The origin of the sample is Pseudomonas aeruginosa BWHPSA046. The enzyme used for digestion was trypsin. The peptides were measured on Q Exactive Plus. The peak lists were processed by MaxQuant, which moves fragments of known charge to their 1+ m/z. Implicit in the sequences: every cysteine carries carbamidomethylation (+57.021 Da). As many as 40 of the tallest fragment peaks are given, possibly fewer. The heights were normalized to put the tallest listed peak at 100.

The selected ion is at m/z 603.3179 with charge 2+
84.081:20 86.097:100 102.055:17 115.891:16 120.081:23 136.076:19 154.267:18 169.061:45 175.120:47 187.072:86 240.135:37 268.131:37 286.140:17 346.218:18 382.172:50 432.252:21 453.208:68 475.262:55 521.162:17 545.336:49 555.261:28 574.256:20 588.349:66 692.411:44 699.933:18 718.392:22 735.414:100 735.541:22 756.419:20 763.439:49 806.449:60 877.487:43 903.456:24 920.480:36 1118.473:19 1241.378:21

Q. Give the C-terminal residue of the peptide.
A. Arginine, R.

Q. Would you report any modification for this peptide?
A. Yes, report carbamylation on K9.

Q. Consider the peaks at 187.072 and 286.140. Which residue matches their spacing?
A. A difference of 99.068 is observed; it matches valine (V), residue mass 99.068.

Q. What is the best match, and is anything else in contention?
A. EGVNAFLEK[+43.0058]R
Estimated probability: 0.90
Not ruled out: none found

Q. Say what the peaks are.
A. {"175.120": "y1", "346.218": "y2", "475.262": "y3", "588.349": "y4", "735.414": "y5", "806.449": "y6", "920.480": "y7", "187.072": "b2", "286.140": "b3", "718.392": "y5-NH3", "903.456": "y7-NH3", "169.061": "b2-H2O", "268.131": "b3-H2O", "382.172": "b4-H2O", "453.208": "b5-H2O", "102.055": "a1", "86.097": "immonium L/I", "120.081": "immonium F"}

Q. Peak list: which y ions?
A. y1, y2, y3, y4, y5, y6 and y7.